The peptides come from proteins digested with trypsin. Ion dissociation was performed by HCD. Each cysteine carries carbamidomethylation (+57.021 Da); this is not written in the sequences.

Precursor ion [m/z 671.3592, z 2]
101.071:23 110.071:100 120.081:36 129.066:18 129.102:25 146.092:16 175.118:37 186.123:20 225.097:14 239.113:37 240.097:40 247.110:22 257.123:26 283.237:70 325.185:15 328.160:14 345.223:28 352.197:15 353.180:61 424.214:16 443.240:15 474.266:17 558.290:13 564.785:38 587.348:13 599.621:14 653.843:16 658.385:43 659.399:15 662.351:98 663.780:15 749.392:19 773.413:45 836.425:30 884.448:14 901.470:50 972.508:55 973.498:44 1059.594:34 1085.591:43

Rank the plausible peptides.
QQLAQDALEGLR
Conf.: 0.99

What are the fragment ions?
prec-H2O++ 662.351
b3-NH3+ 353.180
y9+ 972.508
y8+ 901.470
y7+ 773.413
y6+ 658.385
y10+ 1085.591
b2-NH3+ 240.097
b2-H2O+ 239.113
y1+ 175.118
y3+ 345.223
b2+ 257.123
a1+ 101.071
y4+ 474.266
b4-NH3+ 424.214
b3-H2O+ 352.197
y8-NH3+ 884.448
y5+ 587.348

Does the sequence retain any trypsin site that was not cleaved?
Missed cleavages: none.

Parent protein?
Fanconi anemia group G protein (FANCG, O15287), residues 40 to 51.